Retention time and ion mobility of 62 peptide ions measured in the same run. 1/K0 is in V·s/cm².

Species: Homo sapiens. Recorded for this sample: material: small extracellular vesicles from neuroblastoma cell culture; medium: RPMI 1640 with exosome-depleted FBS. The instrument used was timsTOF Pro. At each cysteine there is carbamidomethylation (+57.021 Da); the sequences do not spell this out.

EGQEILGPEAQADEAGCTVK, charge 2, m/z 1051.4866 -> 1/K0 1.175, RT 26.4 min
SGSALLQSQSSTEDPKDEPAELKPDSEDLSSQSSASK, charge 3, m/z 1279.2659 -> 1/K0 1.136, RT 25.7 min
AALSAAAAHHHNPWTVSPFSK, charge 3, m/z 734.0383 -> 1/K0 0.982, RT 23.6 min
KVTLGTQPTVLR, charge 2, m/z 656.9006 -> 1/K0 0.965, RT 20.5 min
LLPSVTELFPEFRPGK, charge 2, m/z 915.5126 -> 1/K0 1.183, RT 50.1 min
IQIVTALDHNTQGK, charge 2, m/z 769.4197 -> 1/K0 1.049, RT 23.8 min
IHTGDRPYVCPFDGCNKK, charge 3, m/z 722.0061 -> 1/K0 0.951, RT 15.6 min
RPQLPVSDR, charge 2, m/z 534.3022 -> 1/K0 0.856, RT 12.7 min
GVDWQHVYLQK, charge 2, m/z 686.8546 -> 1/K0 0.990, RT 27.9 min
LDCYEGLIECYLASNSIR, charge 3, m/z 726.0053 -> 1/K0 0.979, RT 51.4 min
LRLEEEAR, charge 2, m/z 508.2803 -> 1/K0 0.872, RT 12.1 min
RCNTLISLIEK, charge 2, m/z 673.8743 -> 1/K0 0.963, RT 31.8 min
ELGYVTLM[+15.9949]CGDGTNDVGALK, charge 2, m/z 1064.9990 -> 1/K0 1.183, RT 36.3 min
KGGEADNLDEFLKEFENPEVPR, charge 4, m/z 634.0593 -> 1/K0 0.912, RT 46.4 min
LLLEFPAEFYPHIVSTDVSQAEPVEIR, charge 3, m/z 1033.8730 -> 1/K0 1.071, RT 55.0 min
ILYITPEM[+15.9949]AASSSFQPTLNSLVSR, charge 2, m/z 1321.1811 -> 1/K0 1.356, RT 49.8 min
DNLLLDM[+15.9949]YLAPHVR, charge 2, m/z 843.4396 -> 1/K0 1.130, RT 42.1 min
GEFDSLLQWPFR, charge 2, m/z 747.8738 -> 1/K0 0.993, RT 56.5 min
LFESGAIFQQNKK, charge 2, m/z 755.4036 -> 1/K0 1.112, RT 26.0 min
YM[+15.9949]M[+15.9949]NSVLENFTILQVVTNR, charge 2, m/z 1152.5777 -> 1/K0 1.253, RT 54.4 min
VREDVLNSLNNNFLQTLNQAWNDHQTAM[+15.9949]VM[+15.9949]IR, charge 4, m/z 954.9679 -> 1/K0 1.010, RT 52.0 min
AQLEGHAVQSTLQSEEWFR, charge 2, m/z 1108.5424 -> 1/K0 1.230, RT 35.0 min
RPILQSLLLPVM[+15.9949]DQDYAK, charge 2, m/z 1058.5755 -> 1/K0 1.238, RT 44.0 min
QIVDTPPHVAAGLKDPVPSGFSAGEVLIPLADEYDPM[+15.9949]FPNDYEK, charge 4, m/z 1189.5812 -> 1/K0 0.995, RT 52.1 min
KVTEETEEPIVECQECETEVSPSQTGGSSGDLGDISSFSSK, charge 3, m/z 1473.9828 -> 1/K0 1.159, RT 34.8 min
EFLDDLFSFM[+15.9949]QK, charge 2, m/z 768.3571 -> 1/K0 1.041, RT 52.5 min
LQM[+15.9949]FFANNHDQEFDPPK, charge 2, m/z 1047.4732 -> 1/K0 1.213, RT 29.2 min
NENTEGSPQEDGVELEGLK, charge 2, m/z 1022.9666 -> 1/K0 1.153, RT 28.1 min
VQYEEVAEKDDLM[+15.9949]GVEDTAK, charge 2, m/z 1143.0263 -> 1/K0 1.232, RT 26.3 min
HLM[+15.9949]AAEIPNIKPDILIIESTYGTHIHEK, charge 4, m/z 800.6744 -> 1/K0 1.054, RT 41.1 min
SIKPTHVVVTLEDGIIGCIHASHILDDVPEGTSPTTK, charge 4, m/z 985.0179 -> 1/K0 1.108, RT 48.3 min
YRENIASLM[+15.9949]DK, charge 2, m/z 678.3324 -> 1/K0 0.961, RT 15.8 min
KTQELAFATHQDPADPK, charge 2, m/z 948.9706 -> 1/K0 1.125, RT 16.7 min
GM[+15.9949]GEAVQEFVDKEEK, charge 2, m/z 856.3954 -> 1/K0 1.142, RT 22.9 min
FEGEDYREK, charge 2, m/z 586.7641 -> 1/K0 0.900, RT 10.4 min
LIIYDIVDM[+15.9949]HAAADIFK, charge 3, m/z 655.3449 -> 1/K0 0.958, RT 49.3 min
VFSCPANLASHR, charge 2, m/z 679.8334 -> 1/K0 0.994, RT 17.9 min
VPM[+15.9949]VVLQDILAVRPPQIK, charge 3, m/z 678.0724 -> 1/K0 0.938, RT 48.5 min
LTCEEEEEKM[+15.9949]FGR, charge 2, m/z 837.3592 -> 1/K0 1.058, RT 16.0 min
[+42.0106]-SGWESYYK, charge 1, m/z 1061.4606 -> 1/K0 1.334, RT 33.3 min
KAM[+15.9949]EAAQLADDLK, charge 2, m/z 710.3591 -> 1/K0 0.981, RT 19.0 min
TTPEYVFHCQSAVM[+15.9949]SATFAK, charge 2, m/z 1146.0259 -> 1/K0 1.248, RT 29.4 min
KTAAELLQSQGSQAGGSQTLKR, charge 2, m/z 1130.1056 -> 1/K0 1.274, RT 17.8 min
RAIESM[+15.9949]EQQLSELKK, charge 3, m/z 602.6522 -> 1/K0 0.852, RT 15.4 min
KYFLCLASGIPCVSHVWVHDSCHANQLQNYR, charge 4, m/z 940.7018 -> 1/K0 1.081, RT 38.3 min
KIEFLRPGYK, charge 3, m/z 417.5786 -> 1/K0 0.752, RT 18.5 min
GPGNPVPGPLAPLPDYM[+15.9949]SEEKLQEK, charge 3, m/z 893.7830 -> 1/K0 1.000, RT 35.3 min
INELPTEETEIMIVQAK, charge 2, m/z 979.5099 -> 1/K0 1.171, RT 41.2 min
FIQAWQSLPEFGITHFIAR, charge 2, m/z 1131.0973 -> 1/K0 1.282, RT 53.2 min
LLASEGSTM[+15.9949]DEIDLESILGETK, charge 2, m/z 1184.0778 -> 1/K0 1.268, RT 49.5 min
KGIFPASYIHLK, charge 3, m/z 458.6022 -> 1/K0 0.802, RT 29.5 min
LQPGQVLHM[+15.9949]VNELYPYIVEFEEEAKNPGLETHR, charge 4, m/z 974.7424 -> 1/K0 1.127, RT 54.3 min
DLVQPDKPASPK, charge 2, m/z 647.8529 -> 1/K0 0.948, RT 13.5 min
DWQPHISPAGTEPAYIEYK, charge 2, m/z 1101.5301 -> 1/K0 1.207, RT 35.1 min
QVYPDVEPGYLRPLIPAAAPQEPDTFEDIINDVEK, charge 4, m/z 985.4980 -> 1/K0 1.089, RT 56.5 min
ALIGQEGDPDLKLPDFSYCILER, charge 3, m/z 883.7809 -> 1/K0 0.979, RT 49.9 min
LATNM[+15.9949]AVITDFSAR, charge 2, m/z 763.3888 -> 1/K0 1.023, RT 31.1 min
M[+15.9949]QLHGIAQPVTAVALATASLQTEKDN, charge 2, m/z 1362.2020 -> 1/K0 1.369, RT 42.3 min
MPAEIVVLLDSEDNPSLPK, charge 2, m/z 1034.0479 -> 1/K0 1.226, RT 51.3 min
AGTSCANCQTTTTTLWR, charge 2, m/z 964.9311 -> 1/K0 1.119, RT 24.0 min
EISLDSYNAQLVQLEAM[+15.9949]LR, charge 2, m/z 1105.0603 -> 1/K0 1.233, RT 52.0 min
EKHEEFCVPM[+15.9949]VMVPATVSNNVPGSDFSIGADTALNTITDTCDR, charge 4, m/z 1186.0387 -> 1/K0 1.038, RT 50.6 min